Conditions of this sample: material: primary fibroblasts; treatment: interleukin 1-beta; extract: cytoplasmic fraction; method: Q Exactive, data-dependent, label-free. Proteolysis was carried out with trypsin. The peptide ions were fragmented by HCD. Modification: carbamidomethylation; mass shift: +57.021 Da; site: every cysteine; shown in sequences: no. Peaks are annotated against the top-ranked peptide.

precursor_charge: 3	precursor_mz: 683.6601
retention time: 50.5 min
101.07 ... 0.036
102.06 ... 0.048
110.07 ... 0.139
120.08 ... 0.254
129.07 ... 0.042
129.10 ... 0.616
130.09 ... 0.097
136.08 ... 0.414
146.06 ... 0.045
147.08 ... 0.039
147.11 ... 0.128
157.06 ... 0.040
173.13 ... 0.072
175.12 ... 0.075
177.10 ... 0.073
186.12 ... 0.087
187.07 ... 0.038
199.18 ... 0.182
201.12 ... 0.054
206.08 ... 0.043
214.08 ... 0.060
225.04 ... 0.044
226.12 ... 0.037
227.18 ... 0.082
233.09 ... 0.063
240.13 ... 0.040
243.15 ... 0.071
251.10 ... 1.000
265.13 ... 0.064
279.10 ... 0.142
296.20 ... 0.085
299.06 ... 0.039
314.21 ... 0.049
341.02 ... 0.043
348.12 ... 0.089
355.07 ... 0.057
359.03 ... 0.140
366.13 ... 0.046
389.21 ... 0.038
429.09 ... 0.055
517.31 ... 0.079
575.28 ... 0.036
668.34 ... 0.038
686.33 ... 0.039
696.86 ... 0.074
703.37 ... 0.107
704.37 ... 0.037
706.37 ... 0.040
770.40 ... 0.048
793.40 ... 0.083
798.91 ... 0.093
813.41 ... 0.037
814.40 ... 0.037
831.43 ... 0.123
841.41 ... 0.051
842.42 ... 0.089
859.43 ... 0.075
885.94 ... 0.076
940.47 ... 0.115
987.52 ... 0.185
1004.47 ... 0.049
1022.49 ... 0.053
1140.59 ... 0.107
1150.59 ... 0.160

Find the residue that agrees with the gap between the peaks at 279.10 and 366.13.
A difference of 87.03 is observed; it matches serine (S), residue mass 87.03.

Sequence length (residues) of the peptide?
19 amino acid residues.

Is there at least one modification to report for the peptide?
No.

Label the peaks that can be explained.
* 147.11 = y1 +K
* 517.31 = y4 +RVD
* 703.37 = y6 +AD
* 831.43 = y7 +Q
* 987.52 = y9 +GV
* 1150.59 = y10 +Y
* 668.34 = y12++ +GK
* 696.86 = y13++ +G
* 770.40 = y14++ +F
* 798.91 = y15++ +G
* 842.42 = y16++ +S
* 885.94 = y17++ +S
* 279.10 = b2 +DY
* 366.13 = b3 +S
* 129.10 = y1-H2O
* 130.09 = y1-NH3
* 813.41 = y7-H2O
* 814.40 = y7-NH3
* 348.12 = b3-H2O
* 251.10 = a2
* 186.12 = GK internal
* 187.07 = AD internal
* 243.15 = GGK internal
* 101.07 = imm(Q)
* 120.08 = imm(F)
* 136.08 = imm(Y)

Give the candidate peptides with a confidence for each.
DYSSGFGGKYGVQADRVDK (prob. 0.99)

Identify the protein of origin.
Src substrate cortactin (CTTN, Q14247), residues 153 to 171.

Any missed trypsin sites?
Number missed: 2, directly after K9 and R16.

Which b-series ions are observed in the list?
b2 and b3.

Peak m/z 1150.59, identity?
The peak at m/z 1150.59 is the ion y10, which here means the last 10 residues (YGVQADRVDK), charge 1+.